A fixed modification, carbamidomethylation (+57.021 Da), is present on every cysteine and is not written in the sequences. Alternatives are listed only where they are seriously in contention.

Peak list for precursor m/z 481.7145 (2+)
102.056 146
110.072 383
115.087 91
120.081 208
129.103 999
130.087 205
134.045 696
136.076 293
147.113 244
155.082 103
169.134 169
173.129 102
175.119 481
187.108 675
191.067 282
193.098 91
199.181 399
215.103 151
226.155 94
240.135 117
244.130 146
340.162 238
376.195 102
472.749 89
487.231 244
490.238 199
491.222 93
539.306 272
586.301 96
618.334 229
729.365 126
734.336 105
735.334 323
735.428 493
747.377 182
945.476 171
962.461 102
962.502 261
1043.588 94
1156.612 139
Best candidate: TTHFVEGGD
Certainty: almost certain, 99%
PTMs: none | Calculated mass: 961.4141 Da | Matched intensity: 24% | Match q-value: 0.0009 | Species: Mus musculus | Neutral mass: 961.414 Da | Termini: one end was not made by the enzyme | Residues the ladder does not order: T1-H3, E6-G7
Assignments:
102.056 146 Imm-E
110.072 383 Imm-H
115.087 91 n/a
120.081 208 Imm-F
129.103 999 n/a
130.087 205 n/a
134.045 696 y1
136.076 293 n/a
147.113 244 n/a
155.082 103 n/a
169.134 169 n/a
173.129 102 n/a
175.119 481 n/a
187.108 675 n/a
191.067 282 y2
193.098 91 n/a
199.181 399 n/a
215.103 151 n/a
226.155 94 n/a
240.135 117 n/a
244.130 146 n/a
340.162 238 b3
376.195 102 n/a
472.749 89 n/a
487.231 244 b4
490.238 199 n/a
491.222 93 n/a
539.306 272 n/a
586.301 96 b5
618.334 229 n/a
729.365 126 n/a
734.336 105 n/a
735.334 323 n/a
735.428 493 n/a
747.377 182 n/a
945.476 171 n/a
962.461 102 n/a
962.502 261 n/a
1043.588 94 n/a
1156.612 139 n/a

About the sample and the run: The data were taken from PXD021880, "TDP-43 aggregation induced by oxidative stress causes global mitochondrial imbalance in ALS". Source species: Mus musculus. Proteins were cut into peptides with trypsin. The instrument was Q Exactive HF. Charge deconvolution was applied to those fragments whose charge was readable.